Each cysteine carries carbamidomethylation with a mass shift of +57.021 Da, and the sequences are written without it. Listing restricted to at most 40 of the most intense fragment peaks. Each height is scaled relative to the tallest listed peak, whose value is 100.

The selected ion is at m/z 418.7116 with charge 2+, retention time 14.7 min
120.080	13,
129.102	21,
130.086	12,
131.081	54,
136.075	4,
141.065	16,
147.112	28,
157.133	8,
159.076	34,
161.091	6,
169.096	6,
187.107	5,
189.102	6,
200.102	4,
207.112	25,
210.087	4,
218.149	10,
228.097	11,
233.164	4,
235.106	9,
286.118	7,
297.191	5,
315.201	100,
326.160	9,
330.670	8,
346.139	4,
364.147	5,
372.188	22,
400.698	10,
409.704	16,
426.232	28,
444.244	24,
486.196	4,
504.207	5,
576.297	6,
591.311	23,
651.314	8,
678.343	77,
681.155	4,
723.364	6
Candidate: GTSFEPAK
Posterior probability: 0.99
PTMs: none
Chemical formula: C37H57N9O13
Mass error: +1.3 ppm
Share of listed intensity explained: 82%
Bonds covered: 6 of 7
Residues whose order the peaks leave open: G1-T2
Assignments:
120.080	13 imm. F,
129.102	21 y(1)-H2O,
130.086	12 y(1)-NH3,
131.081	54 a(2),
136.075	4 ?,
141.065	16 b(2)-H2O,
147.112	28 y(1),
157.133	8 ?,
159.076	34 b(2),
161.091	6 ?,
169.096	6 int(PA),
187.107	5 ?,
189.102	6 ?,
200.102	4 ?,
207.112	25 int(SF-CO),
210.087	4 ?,
218.149	10 y(2),
228.097	11 b(3)-H2O,
233.164	4 ?,
235.106	9 int(SF),
286.118	7 ?,
297.191	5 y(3)-H2O,
315.201	100 y(3),
326.160	9 ?,
330.670	8 y(6)-H2O^2,
346.139	4 int(SFE-H2O),
364.147	5 int(SFE),
372.188	22 ?,
400.698	10 ?,
409.704	16 precursor-H2O^2,
426.232	28 y(4)-H2O,
444.244	24 y(4),
486.196	4 ?,
504.207	5 b(5)-H2O,
576.297	6 ?,
591.311	23 y(5),
651.314	8 ?,
678.343	77 y(6),
681.155	4 ?,
723.364	6 ?

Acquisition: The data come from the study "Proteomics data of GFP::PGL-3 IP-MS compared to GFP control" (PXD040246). The biological source of the sample is Caenorhabditis elegans. Conditions of this sample: material: embryos; treatment: heat stress (26 °C); extract: GFP-Trap immunoprecipitation. Cleavage enzyme: trypsin. MS2 spectra: HCD, acquired on Orbitrap Exploris 480.